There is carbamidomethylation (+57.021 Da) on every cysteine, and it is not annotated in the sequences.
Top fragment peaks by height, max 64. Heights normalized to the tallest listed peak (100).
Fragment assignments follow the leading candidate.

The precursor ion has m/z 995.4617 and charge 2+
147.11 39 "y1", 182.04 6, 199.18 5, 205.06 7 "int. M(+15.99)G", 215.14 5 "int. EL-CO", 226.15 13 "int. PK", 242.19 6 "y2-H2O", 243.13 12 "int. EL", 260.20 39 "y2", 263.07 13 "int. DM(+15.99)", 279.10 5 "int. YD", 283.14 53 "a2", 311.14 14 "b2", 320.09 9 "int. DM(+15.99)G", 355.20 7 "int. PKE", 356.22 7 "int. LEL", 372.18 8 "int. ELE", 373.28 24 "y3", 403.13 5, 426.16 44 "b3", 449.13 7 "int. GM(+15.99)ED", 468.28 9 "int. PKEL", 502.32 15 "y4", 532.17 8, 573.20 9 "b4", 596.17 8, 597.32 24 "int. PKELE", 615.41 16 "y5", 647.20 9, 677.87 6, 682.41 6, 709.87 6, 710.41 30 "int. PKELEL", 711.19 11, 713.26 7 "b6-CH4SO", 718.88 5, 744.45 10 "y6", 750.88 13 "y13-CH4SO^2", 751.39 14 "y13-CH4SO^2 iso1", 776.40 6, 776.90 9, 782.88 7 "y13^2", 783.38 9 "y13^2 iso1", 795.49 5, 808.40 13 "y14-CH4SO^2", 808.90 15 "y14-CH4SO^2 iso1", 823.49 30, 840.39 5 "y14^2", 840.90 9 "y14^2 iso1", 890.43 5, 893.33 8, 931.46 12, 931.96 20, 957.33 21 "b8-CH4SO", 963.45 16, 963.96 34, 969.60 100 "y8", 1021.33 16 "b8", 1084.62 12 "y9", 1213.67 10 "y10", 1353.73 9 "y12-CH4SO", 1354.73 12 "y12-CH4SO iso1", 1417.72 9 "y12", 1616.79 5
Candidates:
1) FYDM(+15.99)GM(+15.99)EDPKELELLK | almost certain
Molecular formula: C88H136N18O30S2
Monoisotopic mass: 1988.9111 Da
Error: -1.1 ppm
Matched intensity: 76%
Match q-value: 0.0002
Observed mass: 1988.909 Da
Stretches of unproven order: F1-Y2, G5-M6, P9-K10

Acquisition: Recorded for this sample: organism: SEM1b microbial consortium (Ruminiclostridium thermocellum, Coprothermobacter proteolyticus, Methanothermobacter thermautotrophicus and others); material: cells from culture; medium: spruce cellulose medium; time: 18 h. Protein cleavage by trypsin. The instrument was Q Exactive, and the fragmentation method was HCD.